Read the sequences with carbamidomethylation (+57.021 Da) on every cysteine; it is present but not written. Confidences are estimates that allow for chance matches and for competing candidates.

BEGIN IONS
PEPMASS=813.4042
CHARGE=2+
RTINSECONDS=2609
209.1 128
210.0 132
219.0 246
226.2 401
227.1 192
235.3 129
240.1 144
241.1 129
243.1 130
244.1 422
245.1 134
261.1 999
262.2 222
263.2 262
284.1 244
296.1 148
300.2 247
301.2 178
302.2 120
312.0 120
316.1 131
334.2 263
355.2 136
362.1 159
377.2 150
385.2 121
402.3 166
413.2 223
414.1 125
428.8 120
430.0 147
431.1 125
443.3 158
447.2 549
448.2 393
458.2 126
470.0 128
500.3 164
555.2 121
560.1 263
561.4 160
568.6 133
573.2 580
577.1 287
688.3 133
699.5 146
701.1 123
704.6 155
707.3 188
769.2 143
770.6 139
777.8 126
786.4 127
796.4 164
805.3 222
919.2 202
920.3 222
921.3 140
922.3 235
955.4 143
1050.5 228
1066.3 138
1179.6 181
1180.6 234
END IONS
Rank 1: AFDNEKVDFLWNK, probability 99%
Elemental formula: C76H108N18O22
Mass error: +3.3 ppm
Explained intensity: 35%
Bonds covered: 8 of 12
Protein match: Thioredoxin reductase (trxB, P80880)
Location: 190-202
Organism: Bacillus subtilis
Order not fixed by the main ion series: N4-E5, K6-D8, N12-K13
Explained peaks: 219.0 b2; 243.1 y2-H2O; 244.1 y2-NH3; 261.1 y2; 316.1 b3-H2O; 334.2 b3; 447.2 y3; 560.1 b5-NH3 or y4; 577.1 b5; 688.3 b6-NH3; 704.6 y11²⁺; 707.3 y5; 777.8 y12²⁺; 786.4 b7-H2O; 919.2 b8; 1066.3 b9; 1179.6 b10

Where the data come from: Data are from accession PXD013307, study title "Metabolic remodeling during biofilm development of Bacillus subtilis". Sample species: Bacillus subtilis subsp. subtilis NCIB 3610 = ATCC 6051 = DSM 10. Experimental condition: strain: NCIB 3610; material: pellicle biofilm cells; time: 32 h. Digest: trypsin. Fragmentation mode: HCD. Fragment tolerance: 0.5 m/z.